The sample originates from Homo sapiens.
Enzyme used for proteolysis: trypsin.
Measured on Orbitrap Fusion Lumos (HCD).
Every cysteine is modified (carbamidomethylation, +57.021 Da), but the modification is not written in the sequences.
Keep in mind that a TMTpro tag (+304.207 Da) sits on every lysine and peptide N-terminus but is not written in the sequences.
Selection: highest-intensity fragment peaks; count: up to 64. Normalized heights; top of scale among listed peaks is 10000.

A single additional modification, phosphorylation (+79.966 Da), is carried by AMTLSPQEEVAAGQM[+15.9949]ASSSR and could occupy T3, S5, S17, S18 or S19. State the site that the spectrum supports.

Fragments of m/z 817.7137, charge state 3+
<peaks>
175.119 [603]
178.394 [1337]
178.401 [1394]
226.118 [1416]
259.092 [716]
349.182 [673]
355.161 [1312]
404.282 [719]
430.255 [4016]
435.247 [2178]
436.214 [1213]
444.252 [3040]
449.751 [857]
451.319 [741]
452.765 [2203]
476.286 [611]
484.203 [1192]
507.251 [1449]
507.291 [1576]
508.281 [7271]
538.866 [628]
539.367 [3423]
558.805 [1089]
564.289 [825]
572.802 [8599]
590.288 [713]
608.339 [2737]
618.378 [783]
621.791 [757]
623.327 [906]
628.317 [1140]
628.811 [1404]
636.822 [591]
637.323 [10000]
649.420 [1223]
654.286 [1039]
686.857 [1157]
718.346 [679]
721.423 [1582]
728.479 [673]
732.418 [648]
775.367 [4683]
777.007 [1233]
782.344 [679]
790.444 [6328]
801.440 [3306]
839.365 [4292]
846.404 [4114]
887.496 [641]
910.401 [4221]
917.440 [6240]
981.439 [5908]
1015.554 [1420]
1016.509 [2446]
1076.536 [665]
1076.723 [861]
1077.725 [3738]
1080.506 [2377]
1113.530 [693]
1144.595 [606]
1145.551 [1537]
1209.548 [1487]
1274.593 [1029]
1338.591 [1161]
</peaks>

With the modification on S5 there is a fit to b3 at 608.339 and b4 at 721.423; with it on T3 there is not. Placement on S5 fits y8 at 839.365, y9 at 910.401 and y10 at 981.439; placement on S17 does not. The evidence from y8 at 839.365, y9 at 910.401 and y10 at 981.439 fits S5 and not S18. The modification is placed on S5, which gives AMTLS[+79.9663]PQEEVAAGQM[+15.9949]ASSSR.

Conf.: confident
Peaks accounted for:
b5-H3PO4 790.444
y10-CH4SO 917.440
y10 981.439
y8-CH4SO 775.367
y8 839.365
y9 910.401
y9-CH4SO 846.404
b3 608.339
y11-CH4SO 1016.509
y11 1080.506
b4 721.423
b2 507.291
y12-CH4SO 1145.551
y12 1209.548
y5 507.251
b7-H3PO4 1015.554
int PQE 355.161
y4 436.214
int PQEE 484.203
y13 1338.591
y6 654.286
y13-CH4SO 1274.593
y6-CH4SO 590.288
b7 1113.530
y7-CH4SO 718.346
y7 782.344
y3 349.182
b6-H3PO4 887.496
b8-H3PO4 1144.595
y1 175.119